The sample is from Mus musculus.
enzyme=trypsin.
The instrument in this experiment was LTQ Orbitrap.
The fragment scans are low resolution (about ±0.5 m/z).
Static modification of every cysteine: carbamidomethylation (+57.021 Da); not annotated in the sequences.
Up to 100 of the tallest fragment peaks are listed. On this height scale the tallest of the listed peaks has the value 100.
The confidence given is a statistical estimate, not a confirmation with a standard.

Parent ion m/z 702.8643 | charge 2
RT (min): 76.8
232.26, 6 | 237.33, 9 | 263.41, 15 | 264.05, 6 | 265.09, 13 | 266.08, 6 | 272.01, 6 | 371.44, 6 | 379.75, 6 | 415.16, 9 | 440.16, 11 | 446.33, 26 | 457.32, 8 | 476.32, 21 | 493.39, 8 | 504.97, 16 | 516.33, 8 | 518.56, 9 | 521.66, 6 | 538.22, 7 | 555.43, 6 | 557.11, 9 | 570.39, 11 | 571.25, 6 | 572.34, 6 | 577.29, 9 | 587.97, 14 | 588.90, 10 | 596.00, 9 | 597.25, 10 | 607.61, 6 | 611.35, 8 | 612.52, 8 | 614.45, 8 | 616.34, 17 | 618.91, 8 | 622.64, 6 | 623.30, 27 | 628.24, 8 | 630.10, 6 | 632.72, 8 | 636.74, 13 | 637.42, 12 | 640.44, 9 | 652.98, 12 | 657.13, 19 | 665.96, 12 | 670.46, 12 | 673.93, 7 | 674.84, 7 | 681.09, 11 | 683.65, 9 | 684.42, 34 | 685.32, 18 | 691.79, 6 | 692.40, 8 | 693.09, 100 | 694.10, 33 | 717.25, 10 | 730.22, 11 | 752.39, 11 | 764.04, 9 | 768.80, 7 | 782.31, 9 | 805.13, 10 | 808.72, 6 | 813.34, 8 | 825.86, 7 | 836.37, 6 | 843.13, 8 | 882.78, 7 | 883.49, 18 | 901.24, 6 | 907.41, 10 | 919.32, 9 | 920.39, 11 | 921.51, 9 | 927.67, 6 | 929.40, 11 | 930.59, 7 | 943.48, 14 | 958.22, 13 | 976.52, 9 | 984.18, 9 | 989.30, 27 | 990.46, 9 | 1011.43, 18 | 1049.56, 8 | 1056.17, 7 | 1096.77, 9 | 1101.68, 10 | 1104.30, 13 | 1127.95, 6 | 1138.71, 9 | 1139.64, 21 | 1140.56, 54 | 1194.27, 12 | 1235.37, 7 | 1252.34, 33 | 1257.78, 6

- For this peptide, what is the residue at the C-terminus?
  Lysine [K].

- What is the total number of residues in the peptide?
  Residues: 11.

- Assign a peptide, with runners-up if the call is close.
  TYEQMEFPLLK(+6)
Assignment confidence: 99%

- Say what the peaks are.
  265.09 is b2, 476.32 is y4, 623.30 is y5, 752.39 is y6, 782.31 is b6, 883.49 is y7, 929.40 is b7, 930.59 is b7 isotope, 1011.43 is y8, 1139.64 is b9, 1140.56 is y9, 1252.34 is b10

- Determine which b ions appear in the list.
  b2, b6, b7, b9 and b10.

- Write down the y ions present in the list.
  y4, y5, y6, y7, y8 and y9.